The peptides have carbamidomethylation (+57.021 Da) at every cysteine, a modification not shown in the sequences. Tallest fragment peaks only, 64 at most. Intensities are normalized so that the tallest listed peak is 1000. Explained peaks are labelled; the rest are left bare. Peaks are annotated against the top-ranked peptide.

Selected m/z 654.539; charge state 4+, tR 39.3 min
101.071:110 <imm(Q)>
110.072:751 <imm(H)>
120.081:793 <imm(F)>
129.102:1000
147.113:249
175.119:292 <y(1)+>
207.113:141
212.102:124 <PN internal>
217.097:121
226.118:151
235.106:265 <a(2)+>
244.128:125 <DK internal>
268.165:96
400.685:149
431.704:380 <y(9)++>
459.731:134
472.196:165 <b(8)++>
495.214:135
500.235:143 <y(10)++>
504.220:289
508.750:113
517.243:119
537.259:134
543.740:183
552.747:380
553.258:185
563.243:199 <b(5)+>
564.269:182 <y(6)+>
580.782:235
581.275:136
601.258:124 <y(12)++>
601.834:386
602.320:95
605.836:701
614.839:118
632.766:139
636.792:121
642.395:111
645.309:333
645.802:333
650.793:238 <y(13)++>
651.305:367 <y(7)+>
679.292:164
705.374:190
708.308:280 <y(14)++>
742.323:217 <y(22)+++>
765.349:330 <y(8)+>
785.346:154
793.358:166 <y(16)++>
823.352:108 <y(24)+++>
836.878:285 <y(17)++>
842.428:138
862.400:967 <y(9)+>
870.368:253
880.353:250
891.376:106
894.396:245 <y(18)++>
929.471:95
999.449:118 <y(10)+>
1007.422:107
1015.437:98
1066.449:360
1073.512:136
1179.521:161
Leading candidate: FDKGDQHDSGIDVSDHPNSGGSSTR
Certainty: near certain, 99%
Modified residues: none
Molecular formula: C105H159N35O44
Theoretical neutral mass: 2614.1280 Da
Share of listed intensity explained: 45%
From protein: BAT2 N-terminal domain-containing protein (DPMN_144952, A0A9D4IX15)

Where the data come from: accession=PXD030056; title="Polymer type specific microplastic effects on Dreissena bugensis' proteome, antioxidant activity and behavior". The sample derives from Dreissena rostriformis bugensis. Experimental condition: material: digestive gland. Peptides were produced with trypsin as the protease. What were the spectra measured on? Q Exactive HF-X.